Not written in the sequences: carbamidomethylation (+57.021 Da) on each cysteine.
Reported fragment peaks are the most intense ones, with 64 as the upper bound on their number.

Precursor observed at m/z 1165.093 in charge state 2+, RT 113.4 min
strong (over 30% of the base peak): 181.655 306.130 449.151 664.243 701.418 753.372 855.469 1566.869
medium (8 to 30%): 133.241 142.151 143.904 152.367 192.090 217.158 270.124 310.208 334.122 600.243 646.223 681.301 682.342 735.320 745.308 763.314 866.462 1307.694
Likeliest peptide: M(ox)WDGSAVPIDENLAIAQELLK
Reliability: fairly confident, 85%
Not ruled out: MW(ox)DGSAVPIDENLAIAQELLK, doubtful, 5%
Localization is not certain.
Mods: oxidation on M1
Molecular formula: C103H165N25O34S
Bond coverage: 5 of 20
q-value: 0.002
From protein: Fructose-bisphosphate aldolase (fba, P9WQA3)
Residues: 129-149
Observed mass: 2328.171 Da
Termini: one end was not made by the enzyme
Stretches of unproven order: M1-W2, G4-A6, P8-I15, A16-K21
Interpreted peaks (top candidate): y(6) 701.418, y(14) 1566.869, b(2) 334.122, b(3) 449.151, b(6) 664.243, b(7) 763.314, b(2)-CH4SO 270.124, b(6)-CH4SO 600.243, b(6)-H2O 646.223, b(7)-H2O 745.308, a(2) 306.130, a(7) 735.320, internal-PIDENL 682.342

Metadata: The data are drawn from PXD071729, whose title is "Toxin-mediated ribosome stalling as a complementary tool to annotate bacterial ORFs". The sample was sourced from Mycobacterium tuberculosis H37Rv. Protease for the digest: trypsin. The instrument used was Orbitrap Eclipse.